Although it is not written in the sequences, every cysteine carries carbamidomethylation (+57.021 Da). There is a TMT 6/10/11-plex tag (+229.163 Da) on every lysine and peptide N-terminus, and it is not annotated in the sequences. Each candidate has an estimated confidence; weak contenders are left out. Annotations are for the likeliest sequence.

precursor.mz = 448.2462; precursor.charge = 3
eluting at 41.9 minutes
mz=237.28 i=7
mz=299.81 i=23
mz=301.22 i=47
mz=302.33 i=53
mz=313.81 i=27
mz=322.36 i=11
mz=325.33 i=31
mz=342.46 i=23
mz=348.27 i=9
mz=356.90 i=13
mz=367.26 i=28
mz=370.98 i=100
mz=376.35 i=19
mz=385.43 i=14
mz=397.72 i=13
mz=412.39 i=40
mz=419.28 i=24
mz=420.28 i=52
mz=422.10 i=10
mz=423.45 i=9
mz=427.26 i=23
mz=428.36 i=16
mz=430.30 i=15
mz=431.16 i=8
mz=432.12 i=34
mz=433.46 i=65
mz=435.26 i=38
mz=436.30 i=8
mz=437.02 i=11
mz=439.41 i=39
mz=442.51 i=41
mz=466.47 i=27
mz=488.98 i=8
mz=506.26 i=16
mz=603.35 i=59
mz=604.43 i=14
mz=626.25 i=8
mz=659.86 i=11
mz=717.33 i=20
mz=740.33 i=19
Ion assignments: 435.26 [y3 +IFR], 506.26 [y4 +A], 603.35 [y5 +P], 302.33 [y5^2+], 717.33 [y6 +N], 439.41 [y7^2+ +C], 488.98 [y8^2+ +V], 367.26 [b1 +H], 626.25 [b3 +VC], 313.81 [b3^2+], 740.33 [b4 +N], 370.98 [b4^2+], 419.28 [b5^2+ +P], 442.51 [precursor-18^3+], 436.30 [y3 iso1], 604.43 [y5 iso1]
Proposed peptides: {"HVCNPAIFR": 0.99}
Monoisotopic mass: 1341.7179 Da | Precursor error: -0.8 ppm | Share of listed intensity explained: 49% | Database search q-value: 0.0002 | From protein: Ethanolamine kinase 1 (ETNK1, Q9HBU6) | Residues: 220-228 | Residues whose order the peaks leave open: I7-R9

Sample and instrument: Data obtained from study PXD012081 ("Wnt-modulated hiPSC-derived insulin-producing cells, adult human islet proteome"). The analysed material came from Homo sapiens. Recorded for this sample: run type: fraction series; material: hiPSC-derived pancreatic endocrine cells and adult pancreatic islets (mixed in TMT pool); extract: basic pH reversed-phase peptide fraction. Proteins were subjected to digestion with trypsin. Acquisition: CID on Orbitrap Fusion. Fragment masses are of low resolution, good to about 0.5 m/z.